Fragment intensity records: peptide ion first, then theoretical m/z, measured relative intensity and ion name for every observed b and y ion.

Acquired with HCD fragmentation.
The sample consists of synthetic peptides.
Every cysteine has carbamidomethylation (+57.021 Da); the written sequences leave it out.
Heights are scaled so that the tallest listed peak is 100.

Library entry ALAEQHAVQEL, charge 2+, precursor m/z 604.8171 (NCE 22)
132.102	16	y1
185.128	33	b2
256.166	11	b3
261.145	27	y2
385.208	6	b4
389.203	38	y3
410.719	4	b8^2+
474.749	34	b9^2+
488.271	3	y4
512.757	14	y9^2+
513.267	7	b5
539.270	100	b10^2+
559.309	2	y5
569.299	5	y10^2+
650.326	6	b6
696.367	5	y6
721.363	12	b7
820.431	87	b8
824.426	7	y7
948.490	80	b9
953.469	14	y8
1024.506	50	y9
1077.532	24	b10

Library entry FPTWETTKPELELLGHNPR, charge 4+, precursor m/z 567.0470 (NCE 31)
175.119	5	y1
245.128	21	b2
262.140	26	y4^2+
272.172	28	y2
290.651	22	y5^2+
346.176	7	b3
347.193	15	y6^2+
386.215	27	y3
403.735	14	y7^2+
425.567	40	y11^3+
468.257	7	y8^2+
501.947	1	y13^3+
523.274	25	y4
524.799	14	y9^2+
532.255	3	b4
535.630	12	y14^3+
578.644	17	y15^3+
580.295	100	y5
589.320	7	y10^2+
609.295	2	b10^2+
637.846	85	y11^2+
640.671	31	y16^3+
661.298	5	b5
665.838	3	b11^2+
674.353	47	y17^3+
693.379	39	y6
701.894	10	y12^2+
706.704	37	y18^3+
730.359	8	b12^2+
752.418	9	y13^2+
762.346	3	b6
786.901	4	b13^2+
802.941	21	y14^2+
806.463	12	y7
863.393	2	b7
867.463	30	y15^2+
935.506	7	y8
960.502	10	y16^2+
991.488	3	b8
1011.026	3	y17^2+
1048.590	5	y9
1177.632	2	y10
1274.685	13	y11

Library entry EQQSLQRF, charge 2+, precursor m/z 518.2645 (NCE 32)
166.086	11	y1
258.108	14	b2
322.187	35	y2
450.246	58	y3
563.330	36	y4
650.362	100	y5
778.421	95	y6

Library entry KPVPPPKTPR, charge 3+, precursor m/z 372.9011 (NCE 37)
175.119	25	y1
211.642	1	b4^2+
226.155	15	b2
251.161	2	y4^2+
272.172	19	y2
299.687	35	y5^2+
325.223	30	b3
348.214	97	y6^2+
373.219	25	y3
396.740	38	y7^2+
422.276	26	b4
501.314	25	y4
519.329	3	b5
598.367	100	y5
695.420	43	y6
792.473	34	y7
891.541	2	y8

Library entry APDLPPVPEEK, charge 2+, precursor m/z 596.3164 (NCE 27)
147.113	1	y1
169.097	5	b2
276.155	3	y2
284.124	32	b3
397.208	31	b4
398.216	17	y7^2+
494.261	3	b5
502.251	16	y4
560.798	15	y10^2+
690.382	5	b7
698.372	11	y6
795.425	100	y7
908.509	5	y8
916.477	1	b9
1023.536	9	y9

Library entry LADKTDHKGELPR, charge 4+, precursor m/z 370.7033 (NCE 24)
175.119	4	y1
185.128	5	b2
272.172	9	y2
317.838	2	y8^3+
350.211	10	y6^2+
385.256	7	y3
394.219	12	y10^3+
418.741	46	y7^2+
432.562	30	y11^3+
456.241	100	y12^3+
476.254	11	y8^2+
483.754	2	b9^2+
514.298	3	y4
526.778	22	y9^2+
548.275	3	b10^2+
571.320	40	y5
590.825	14	y10^2+
648.339	9	y11^2+
699.415	4	y6

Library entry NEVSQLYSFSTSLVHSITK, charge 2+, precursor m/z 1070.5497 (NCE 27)
147.113	4	y1
244.093	52	b2
248.160	17	y2
343.161	52	b3
361.245	7	y3
430.193	15	b4
448.277	25	y4
558.252	19	b5
585.336	55	y5
671.336	49	b6
684.404	18	y6
791.927	7	y14^2+
797.488	8	y7
834.399	21	b7
855.957	10	y15^2+
884.520	15	y8
899.473	42	y16^2+
921.431	7	b8
949.007	37	y17^2+
985.568	16	y9
1013.528	5	y18^2+
1068.500	5	b9
1072.600	50	y10
1219.668	35	y11
1306.700	93	y12
1469.763	100	y13
1582.848	33	y14
1692.823	11	b15
1710.906	12	y15
1779.855	4	b16
1797.938	21	y16

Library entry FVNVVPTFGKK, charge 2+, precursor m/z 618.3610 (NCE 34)
147.113	3	y1
247.144	23	b2
275.208	2	y2
332.229	6	y3
339.203	1	y6^2+
361.187	39	b3
460.255	13	b4
479.298	8	y4
495.293	2	y9^2+
544.827	1	y10^2+
559.324	1	b5
580.345	4	y5
677.398	100	y6
776.466	49	y7
875.535	18	y8
989.578	55	y9
1088.646	2	y10

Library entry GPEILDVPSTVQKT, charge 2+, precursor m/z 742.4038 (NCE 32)
155.081	31	b2
248.160	12	y2
284.124	100	b3
376.219	12	y3
397.208	31	b4
475.287	7	y4
510.292	7	b5
576.335	5	y5
625.319	8	b6
663.367	3	y6
724.388	9	b7
760.420	75	y7
859.488	22	y8
974.515	31	y9
1087.599	34	y10
1200.683	9	y11
1329.726	3	y12

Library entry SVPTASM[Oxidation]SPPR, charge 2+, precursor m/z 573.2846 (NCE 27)
187.108	3	b2
369.224	1	y3
456.257	2	y4
480.234	100	y9^2+
690.324	3	y6
761.361	4	y7
862.409	3	y8
959.461	8	y9

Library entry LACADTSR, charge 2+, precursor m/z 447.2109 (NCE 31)
175.119	14	y1
185.128	24	b2
262.151	7	y2
345.159	8	b3
355.150	21	y6^2+
363.199	28	y3
478.226	39	y4
549.263	54	y5
709.293	100	y6
780.331	51	y7

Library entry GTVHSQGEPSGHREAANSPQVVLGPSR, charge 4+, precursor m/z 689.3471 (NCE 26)
159.076	1	b2
175.119	3	y1
265.158	2	y5^2+
314.692	3	y6^2+
359.204	16	y3
395.204	3	b4
416.225	89	y4
476.782	26	y9^2+
520.298	3	y10^2+
529.309	73	y5
572.600	4	b17^3+
601.610	15	b18^3+
610.294	2	b6
628.378	55	y6
633.961	10	b19^3+
653.677	2	y19^3+
665.816	2	b13^2+
667.316	27	b7
676.647	100	b20^3+
709.670	45	b21^3+
727.446	33	y7
742.693	17	b22^3+
765.856	2	b15^2+
780.388	1	b23^3+
787.395	1	y23^3+
796.358	9	b8
799.395	2	b24^3+
801.374	5	b16^2+
855.505	9	y8
858.396	16	b17^2+
893.411	23	b9
901.912	43	b18^2+
952.557	7	y9
980.011	2	y19^2+
1014.468	41	b20^2+
1064.002	19	b21^2+
1113.536	10	b22^2+

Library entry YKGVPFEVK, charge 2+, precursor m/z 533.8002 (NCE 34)
147.113	36	y1
246.181	17	y2
292.166	17	b2
310.176	3	y5^2+
349.187	5	b3
359.710	18	y6^2+
375.224	5	y3
448.255	4	b4
452.269	14	y8^2+
522.292	4	y4
619.345	85	y5
718.413	100	y6
775.435	75	y7
821.419	8	b7
903.530	7	y8

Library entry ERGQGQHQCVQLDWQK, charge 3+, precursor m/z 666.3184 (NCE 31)
147.113	16	y1
275.171	6	y2
397.189	16	b7^2+
461.218	22	b8^2+
541.233	25	b9^2+
576.278	6	y4
590.767	19	b10^2+
602.793	3	y9^2+
654.797	41	b11^2+
656.311	22	b6
671.322	9	y10^2+
689.362	9	y5
711.339	19	b12^2+
768.852	100	b13^2+
793.370	22	b7
817.420	9	y6
861.892	16	b14^2+
916.489	12	y7
921.429	6	b8
925.921	12	b15^2+
1076.519	19	y8
1204.578	6	y9